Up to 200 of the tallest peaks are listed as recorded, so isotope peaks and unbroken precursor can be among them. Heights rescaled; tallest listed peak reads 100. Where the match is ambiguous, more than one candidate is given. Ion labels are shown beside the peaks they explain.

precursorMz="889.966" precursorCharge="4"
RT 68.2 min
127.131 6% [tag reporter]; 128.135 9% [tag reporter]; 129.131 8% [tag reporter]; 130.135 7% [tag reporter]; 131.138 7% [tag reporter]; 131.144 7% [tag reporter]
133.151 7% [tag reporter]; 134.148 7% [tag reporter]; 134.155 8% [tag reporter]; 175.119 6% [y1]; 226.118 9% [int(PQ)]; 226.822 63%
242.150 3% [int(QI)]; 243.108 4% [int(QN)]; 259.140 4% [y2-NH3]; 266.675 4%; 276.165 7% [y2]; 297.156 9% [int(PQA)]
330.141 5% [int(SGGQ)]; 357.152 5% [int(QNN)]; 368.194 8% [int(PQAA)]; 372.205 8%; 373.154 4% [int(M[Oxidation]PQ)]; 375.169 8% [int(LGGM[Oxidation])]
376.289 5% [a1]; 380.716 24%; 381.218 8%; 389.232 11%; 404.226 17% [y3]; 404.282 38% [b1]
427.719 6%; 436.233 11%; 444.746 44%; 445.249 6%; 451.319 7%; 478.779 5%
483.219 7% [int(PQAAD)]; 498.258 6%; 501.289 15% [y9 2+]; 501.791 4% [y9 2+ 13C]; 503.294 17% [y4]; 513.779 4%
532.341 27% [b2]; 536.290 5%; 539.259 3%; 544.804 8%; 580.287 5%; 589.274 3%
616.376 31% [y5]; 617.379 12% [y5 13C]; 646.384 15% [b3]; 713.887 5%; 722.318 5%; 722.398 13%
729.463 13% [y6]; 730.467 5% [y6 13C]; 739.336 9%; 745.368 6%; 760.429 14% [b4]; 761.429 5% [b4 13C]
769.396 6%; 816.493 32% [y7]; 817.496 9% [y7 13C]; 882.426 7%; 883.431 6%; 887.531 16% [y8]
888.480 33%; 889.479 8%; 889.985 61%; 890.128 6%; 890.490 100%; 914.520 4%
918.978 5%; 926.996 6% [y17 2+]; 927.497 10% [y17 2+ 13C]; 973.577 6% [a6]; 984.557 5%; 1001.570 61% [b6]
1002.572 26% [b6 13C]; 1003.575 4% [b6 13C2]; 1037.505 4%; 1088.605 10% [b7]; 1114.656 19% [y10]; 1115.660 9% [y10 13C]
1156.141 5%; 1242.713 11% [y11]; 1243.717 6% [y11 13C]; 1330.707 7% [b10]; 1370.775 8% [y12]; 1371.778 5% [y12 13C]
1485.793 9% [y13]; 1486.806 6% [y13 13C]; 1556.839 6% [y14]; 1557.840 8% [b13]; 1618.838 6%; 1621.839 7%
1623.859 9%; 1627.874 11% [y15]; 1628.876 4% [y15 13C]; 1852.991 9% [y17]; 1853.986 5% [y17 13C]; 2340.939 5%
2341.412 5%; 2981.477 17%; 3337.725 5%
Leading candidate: [TMTpro]-VQNNQISGGQLGGM[Oxidation]PQAADQQLNASIIVQTR
Estimated confidence: 0.99
Modifications: a TMTpro tag on the N-terminus and oxidation on M14; Calculated mass: 3555.8388 Da; Explained intensity: 54%; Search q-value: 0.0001

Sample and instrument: Proteolysis: trypsin. Data acquired on Orbitrap Fusion Lumos.